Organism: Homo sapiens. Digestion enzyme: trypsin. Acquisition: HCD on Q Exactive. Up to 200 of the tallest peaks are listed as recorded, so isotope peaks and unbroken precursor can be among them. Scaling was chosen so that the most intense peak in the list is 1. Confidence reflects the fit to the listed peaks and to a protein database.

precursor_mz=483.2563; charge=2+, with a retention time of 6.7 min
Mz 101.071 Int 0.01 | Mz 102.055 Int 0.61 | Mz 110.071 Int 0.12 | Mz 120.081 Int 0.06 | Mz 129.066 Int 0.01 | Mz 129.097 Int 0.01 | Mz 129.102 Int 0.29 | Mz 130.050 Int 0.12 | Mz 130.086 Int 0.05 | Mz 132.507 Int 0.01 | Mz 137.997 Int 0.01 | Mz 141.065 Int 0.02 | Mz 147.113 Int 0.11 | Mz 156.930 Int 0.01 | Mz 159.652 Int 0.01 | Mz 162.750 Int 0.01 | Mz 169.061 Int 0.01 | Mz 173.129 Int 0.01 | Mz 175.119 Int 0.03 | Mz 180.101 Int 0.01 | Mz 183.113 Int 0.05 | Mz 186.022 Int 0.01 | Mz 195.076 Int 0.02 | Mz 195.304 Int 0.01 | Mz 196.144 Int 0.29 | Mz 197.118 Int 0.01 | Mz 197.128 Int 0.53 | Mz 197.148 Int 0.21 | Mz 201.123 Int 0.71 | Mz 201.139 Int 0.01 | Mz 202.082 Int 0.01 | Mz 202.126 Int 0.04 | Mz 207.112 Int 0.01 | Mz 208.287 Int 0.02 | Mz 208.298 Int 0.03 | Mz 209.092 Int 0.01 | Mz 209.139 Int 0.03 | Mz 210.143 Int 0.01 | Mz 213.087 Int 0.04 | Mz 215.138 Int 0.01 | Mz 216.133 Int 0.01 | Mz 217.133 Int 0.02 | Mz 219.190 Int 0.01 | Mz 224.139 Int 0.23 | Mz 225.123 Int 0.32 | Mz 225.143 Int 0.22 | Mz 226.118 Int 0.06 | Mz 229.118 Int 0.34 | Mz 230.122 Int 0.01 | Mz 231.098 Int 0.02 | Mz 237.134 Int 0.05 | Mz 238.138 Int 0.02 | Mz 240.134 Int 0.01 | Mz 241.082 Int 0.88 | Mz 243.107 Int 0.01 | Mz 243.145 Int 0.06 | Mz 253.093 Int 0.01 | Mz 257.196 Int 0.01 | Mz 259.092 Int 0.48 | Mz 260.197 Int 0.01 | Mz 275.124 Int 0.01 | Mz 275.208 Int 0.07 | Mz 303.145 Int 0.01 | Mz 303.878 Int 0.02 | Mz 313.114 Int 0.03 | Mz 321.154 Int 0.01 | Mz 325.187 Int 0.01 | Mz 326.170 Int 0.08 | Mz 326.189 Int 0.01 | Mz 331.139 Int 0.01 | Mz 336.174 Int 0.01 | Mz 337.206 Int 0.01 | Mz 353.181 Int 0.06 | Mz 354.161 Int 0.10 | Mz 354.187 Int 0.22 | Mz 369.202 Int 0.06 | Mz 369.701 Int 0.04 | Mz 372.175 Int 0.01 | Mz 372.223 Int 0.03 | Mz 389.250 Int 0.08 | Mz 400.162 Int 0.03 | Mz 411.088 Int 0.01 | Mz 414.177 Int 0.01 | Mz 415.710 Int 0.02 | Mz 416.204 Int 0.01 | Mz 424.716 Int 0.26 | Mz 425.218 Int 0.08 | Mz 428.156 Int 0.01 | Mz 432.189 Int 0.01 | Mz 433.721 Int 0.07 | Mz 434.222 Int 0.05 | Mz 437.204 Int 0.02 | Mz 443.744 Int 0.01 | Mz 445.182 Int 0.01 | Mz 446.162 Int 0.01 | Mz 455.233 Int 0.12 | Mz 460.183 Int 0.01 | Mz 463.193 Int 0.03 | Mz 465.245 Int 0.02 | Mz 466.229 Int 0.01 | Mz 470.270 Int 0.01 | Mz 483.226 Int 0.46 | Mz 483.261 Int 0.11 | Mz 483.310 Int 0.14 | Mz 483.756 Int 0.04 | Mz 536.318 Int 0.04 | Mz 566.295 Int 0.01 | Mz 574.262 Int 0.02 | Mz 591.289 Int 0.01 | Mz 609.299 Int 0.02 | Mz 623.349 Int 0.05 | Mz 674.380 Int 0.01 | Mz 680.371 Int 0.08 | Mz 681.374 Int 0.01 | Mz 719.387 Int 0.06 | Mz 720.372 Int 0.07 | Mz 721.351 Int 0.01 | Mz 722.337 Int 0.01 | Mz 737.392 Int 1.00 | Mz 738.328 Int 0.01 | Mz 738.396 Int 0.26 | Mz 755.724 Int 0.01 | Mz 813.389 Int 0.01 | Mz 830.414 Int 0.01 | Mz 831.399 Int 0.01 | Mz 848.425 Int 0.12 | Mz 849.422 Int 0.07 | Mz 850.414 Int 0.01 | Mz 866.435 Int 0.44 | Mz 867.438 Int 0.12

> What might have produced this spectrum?
1. VEGGSFNKK (99%)

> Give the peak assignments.
m/z 147.11: y1
m/z 275.21: y2
m/z 389.25: y3
m/z 536.32: y4
m/z 623.35: y5
m/z 680.37: y6
m/z 737.39: y7
m/z 369.20: y7 2+
m/z 866.44: y8
m/z 433.72: y8 2+
m/z 229.12: b2
m/z 129.10: y1-H2O
m/z 130.09: y1-NH3
m/z 257.20: y2-H2O
m/z 372.22: y3-NH3
m/z 719.39: y7-H2O
m/z 720.37: y7-NH3
m/z 848.43: y8-H2O
m/z 424.72: y8-H2O 2+
m/z 201.12: a2
m/z 202.08: internal GGS
m/z 243.15: internal NK
m/z 102.06: imm E
m/z 120.08: imm F
m/z 202.13: a2 isotope
m/z 230.12: b2 isotope
m/z 369.70: y7 2+ isotope
m/z 425.22: y8-H2O 2+ isotope
m/z 434.22: y8 2+ isotope
m/z 681.37: y6 isotope
m/z 738.40: y7 isotope
m/z 849.42: y8-H2O isotope
m/z 867.44: y8 isotope

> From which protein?
Isoform Alpha-2 of Protein phosphatase 1A (PPM1A, P35813-2), residues 316 to 324.

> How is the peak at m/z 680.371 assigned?
The peak at m/z 680.371 is y6: the last 6 residues (GSFNKK), charge 1+.

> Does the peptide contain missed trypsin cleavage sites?
1: after K8.

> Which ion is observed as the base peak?
The ion y7 accounts for m/z 737.392: the last 7 residues (GGSFNKK), charge 1+.